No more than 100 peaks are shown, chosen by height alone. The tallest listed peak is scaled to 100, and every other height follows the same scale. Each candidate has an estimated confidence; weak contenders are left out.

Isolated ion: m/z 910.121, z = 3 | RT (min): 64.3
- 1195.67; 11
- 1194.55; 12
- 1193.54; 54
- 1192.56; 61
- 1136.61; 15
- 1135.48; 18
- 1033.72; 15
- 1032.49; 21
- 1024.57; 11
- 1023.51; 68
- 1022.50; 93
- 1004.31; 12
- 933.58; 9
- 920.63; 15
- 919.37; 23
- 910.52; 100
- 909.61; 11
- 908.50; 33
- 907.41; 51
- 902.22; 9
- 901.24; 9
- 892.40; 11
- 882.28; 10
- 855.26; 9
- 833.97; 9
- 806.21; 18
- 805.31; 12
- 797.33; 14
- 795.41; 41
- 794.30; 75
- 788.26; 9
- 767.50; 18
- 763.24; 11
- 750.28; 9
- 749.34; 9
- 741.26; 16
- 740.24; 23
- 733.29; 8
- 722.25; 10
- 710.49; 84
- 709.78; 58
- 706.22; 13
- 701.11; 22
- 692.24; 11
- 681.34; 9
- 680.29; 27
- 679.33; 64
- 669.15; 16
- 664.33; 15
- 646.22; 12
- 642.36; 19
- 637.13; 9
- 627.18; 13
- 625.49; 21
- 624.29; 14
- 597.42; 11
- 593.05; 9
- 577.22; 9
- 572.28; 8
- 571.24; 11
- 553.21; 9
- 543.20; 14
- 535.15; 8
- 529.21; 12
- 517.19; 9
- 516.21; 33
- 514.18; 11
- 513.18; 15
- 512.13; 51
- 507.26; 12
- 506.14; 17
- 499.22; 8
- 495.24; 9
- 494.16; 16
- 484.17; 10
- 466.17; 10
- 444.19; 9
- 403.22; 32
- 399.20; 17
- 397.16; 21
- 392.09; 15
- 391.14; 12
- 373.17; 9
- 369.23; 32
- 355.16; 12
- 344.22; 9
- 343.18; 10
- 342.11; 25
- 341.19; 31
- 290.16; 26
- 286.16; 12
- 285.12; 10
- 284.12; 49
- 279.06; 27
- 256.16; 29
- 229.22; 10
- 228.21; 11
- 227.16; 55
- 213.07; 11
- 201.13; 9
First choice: VVGISDAYGGLYDPEGLDIDYLLDR
Est. probability: 0.99
Chemical formula: C123H186N28O42
Calculated monoisotopic mass: 2727.3279 Da
Bonds covered: 18 of 24
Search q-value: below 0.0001
From protein: Cryptic catabolic NAD-specific glutamate dehydrogenase GudB (gudB, P50735)
Protein positions: 250-274
Precursor neutral mass: 2727.341 Da
Residues the ladder does not order: V1-G3, S5-D6, P14-E15, D24-R25
Peak annotations: 290.16 (y2+), 403.22 (y3+), 516.21 (y4+), 679.33 (y5+), 794.30 (y6+), 907.41 (y7+), 1022.50 (y8+), 1135.48 (y9+), 1192.56 (y10+), 709.78 (y12++), 767.50 (y13++), 256.16 (b3+), 369.23 (b4+), 571.24 (b6+), 642.36 (b7+), 805.31 (b8+), 919.37 (b10+), 1032.49 (b11+), 797.33 (b16++), 499.22 (y4-NH3+), 553.21 (b6-H2O+), 624.29 (b7-H2O+), 517.19 (y4+ isotope), 680.29 (y5+ isotope), 795.41 (y6+ isotope), 908.50 (y7+ isotope), 1023.51 (y8+ isotope), 1136.61 (y9+ isotope), 1193.54 (y10+ isotope)

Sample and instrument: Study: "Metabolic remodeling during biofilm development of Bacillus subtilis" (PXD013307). Organism(s): Bacillus subtilis subsp. subtilis NCIB 3610 = ATCC 6051 = DSM 10. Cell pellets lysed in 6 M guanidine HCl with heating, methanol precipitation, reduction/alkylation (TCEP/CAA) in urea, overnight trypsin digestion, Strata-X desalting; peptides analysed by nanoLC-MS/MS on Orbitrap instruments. Experimental condition: strain: NCIB 3610; material: pellicle biofilm cells; time: 28 h. The proteins were cleaved with trypsin. Fragmentation used: HCD. MS2 resolution: low (0.5 m/z tolerance).